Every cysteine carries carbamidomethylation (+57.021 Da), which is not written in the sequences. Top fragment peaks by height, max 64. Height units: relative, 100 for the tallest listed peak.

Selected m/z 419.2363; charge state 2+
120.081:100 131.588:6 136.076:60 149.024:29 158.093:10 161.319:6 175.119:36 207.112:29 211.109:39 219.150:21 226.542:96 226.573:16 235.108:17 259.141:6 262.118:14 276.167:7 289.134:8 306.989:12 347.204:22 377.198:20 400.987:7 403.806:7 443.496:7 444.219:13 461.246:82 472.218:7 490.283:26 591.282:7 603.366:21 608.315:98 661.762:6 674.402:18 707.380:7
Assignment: YAILAMR
ID confidence: secure
PTMs: none
Formula: C38H64N10O9S
Theoretical neutral mass: 836.4578 Da
Precursor mass error: +0.2 ppm
Intensity explained: 29%
Bond coverage: 5 of 6
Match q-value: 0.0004
Precursor neutral mass: 836.458 Da
Residues whose order the peaks leave open: A5-M6
Peak labels:
120.081 100 ?
131.588 6 ?
136.076 60 imm Y
149.024 29 ?
158.093 10 y1-17
161.319 6 ?
175.119 36 y1
207.112 29 a2
211.109 39 ?
219.150 21 ?
226.542 96 ?
226.573 16 ?
235.108 17 b2
259.141 6 ?
262.118 14 ?
276.167 7 ?
289.134 8 y2-17
306.989 12 ?
347.204 22 ?
377.198 20 y3
400.987 7 ?
403.806 7 ?
443.496 7 ?
444.219 13 ?
461.246 82 ?
472.218 7 ?
490.283 26 y4
591.282 7 ?
603.366 21 y5
608.315 98 ?
661.762 6 ?
674.402 18 y6
707.380 7 ?

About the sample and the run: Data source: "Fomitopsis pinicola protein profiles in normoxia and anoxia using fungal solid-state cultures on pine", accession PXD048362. The sample analysed here came from Fomitopsis pinicola. The digest was prepared with trypsin. Acquisition instrument: Orbitrap Exploris 480.